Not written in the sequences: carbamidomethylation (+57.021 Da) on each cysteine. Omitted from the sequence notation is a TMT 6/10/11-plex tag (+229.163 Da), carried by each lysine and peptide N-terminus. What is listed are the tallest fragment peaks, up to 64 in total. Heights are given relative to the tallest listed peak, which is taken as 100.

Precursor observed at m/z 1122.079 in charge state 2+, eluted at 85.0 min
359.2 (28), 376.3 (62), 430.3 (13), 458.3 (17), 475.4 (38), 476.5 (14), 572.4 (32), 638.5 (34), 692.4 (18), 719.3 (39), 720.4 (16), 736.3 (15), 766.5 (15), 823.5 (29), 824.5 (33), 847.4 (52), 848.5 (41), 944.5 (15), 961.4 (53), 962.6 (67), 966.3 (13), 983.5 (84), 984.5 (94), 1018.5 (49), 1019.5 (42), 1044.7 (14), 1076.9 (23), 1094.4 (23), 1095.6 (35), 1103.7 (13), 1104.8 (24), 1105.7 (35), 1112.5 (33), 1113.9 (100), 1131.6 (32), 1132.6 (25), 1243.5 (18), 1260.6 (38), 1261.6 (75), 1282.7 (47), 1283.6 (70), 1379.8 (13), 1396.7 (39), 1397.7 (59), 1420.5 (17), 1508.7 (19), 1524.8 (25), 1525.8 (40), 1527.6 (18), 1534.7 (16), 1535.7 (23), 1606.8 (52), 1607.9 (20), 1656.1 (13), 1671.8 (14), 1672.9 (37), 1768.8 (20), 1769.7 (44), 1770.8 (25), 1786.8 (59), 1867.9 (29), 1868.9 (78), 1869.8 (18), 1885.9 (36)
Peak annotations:
y1 376.3
y2 475.4
y3 638.5
y5 766.5
y6 823.5
y7 983.5
y8 1112.5
y10 1282.7
y11 1396.7
y12 1524.8
y13 1671.8
b1 359.2
b2 458.3
b3 572.4
b4 719.3
b5 847.4
b6 961.4
b7 1018.5
b8 1131.6
b9 1260.6
b10 1420.5
b12 1534.7
b14 1768.8
b15 1867.9
y4-NH3 692.4
y11-NH3 1379.8
b6-NH3 944.5
b9-NH3 1243.5
a2 430.3
precursor-NH3^2 1113.9
y2 13C 476.5
b4 13C 720.4
b8 13C 1132.6
Peptide candidates:
* EVNFQNGIECGGAYVK (confident, 99%)
Mods: only the fixed ones | Formula: C93[13C]8H157N23[15N]2O30S | Explained intensity: 48% | From protein: Calnexin (CANX, P27824) | Species: Homo sapiens

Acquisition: organism=Homo sapiens. Proteolysis: trypsin. MS2 spectra: CID, acquired on Orbitrap Fusion Lumos. Fragment m/z values are accurate only to about 0.5.